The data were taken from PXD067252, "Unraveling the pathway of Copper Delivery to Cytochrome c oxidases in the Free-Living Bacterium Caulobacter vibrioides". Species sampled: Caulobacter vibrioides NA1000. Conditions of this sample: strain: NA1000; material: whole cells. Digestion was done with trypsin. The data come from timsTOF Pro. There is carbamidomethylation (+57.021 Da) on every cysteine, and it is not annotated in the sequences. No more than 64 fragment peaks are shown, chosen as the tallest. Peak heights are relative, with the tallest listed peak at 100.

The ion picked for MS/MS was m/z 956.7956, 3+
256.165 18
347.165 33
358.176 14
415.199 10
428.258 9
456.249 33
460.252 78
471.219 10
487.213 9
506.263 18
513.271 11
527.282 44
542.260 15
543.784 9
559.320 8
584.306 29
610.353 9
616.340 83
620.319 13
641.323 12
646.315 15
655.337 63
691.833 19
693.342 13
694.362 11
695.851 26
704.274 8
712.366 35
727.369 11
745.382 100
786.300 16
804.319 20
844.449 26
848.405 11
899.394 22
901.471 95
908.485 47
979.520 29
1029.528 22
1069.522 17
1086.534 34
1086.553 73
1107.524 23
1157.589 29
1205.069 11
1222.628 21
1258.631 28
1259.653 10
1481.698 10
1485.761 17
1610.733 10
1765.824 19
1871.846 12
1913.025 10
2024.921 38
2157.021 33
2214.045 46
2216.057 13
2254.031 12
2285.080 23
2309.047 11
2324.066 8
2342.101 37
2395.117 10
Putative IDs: {"ALAAEAGAGPVAQDCVETAGQGVEGVIDGR": "near certain"}
Chemical formula: C118H194N36O45S
Calculated monoisotopic mass: 2867.3719 Da
Error: -2.4 ppm
Intensity explained: 74%
Source protein: E1-E2 cation pump ATPase fixI (fixI, A0A0H3C6P0)
Position in protein: 479-508
Order taken from the database: A1-A3, A4-E5, P10-V11, Q13-V16, D28-R30
Peak annotations: [(256.165, "b3"), (347.165, "y3"), (456.249, "b5"), (460.252, "y4"), (506.263, "y10-H2O++"), (527.282, "b6"), (543.784, "y11++"), (559.320, "y5"), (584.306, "b7"), (616.340, "y6"), (655.337, "b8"), (712.366, "b9"), (727.369, "y7-H2O"), (745.382, "y7"), (844.449, "y8"), (901.471, "y9"), (908.485, "b11"), (979.520, "b12"), (1029.528, "y10"), (1069.522, "y11-NH3"), (1086.553, "y11"), (1107.524, "y22++"), (1157.589, "y12"), (1258.631, "y13"), (1481.698, "b16"), (1610.733, "b17"), (1765.824, "b19-NH3"), (1871.846, "y18-H2O"), (2024.921, "b22"), (2157.021, "y21"), (2214.045, "y22"), (2285.080, "y23"), (2324.066, "y24-H2O"), (2342.101, "y24"), (2395.117, "y25-H2O")]